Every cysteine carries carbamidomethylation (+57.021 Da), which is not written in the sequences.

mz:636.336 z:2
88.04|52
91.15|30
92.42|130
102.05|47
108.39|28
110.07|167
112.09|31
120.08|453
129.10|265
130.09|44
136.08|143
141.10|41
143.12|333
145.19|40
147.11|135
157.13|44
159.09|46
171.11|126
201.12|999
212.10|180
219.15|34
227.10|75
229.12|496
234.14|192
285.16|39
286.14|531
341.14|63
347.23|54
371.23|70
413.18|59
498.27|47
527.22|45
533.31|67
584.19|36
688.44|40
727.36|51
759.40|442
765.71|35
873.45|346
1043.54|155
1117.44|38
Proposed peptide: DLGINPEWISK (confident)
Mods: none | Theoretical neutral mass: 1270.6558 Da | Bonds covered: 8 of 10 | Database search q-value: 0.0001 | Residues whose order the peaks leave open: D1-L2, P6-E7
Peak assignments:
a1+	88.04
imm(E)	102.05
y1-H2O+	129.10
y1-NH3+	130.09
internal-LG-CO	143.12
y1+	147.11
imm(W)	159.09
internal-LG	171.11
a2+	201.12
internal-NP	212.10
internal-PE	227.10
b2+	229.12
y2+	234.14
internal-GIN	285.16
b3+	286.14
internal-NPE	341.14
y3+	347.23
internal-PEW	413.18
internal-NPEW	527.22
y4+	533.31
y6+	759.40
y7+	873.45

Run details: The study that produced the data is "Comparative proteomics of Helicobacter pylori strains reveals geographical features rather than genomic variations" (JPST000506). Conditions of this sample: organism: Helicobacter pylori. Proteins were subjected to digestion with trypsin.